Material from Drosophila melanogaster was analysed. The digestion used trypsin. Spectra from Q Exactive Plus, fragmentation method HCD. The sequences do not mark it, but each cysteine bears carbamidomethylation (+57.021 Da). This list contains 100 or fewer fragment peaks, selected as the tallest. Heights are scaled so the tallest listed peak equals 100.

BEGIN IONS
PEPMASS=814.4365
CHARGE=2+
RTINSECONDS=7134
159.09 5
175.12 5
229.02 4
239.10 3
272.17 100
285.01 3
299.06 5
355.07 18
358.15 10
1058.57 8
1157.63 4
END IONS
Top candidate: WGNIVDVVVMKDPR, high
Modified residues: none
Bond coverage: 5 of 13
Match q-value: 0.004
Measured neutral mass: 1626.858 Da
Order not shown by the fragments: W1-N3, D6-D12
Explained peaks: {"175.12": "y1", "272.17": "y2", "1058.57": "y9", "1157.63": "y10", "358.15": "b3", "159.09": "W immonium"}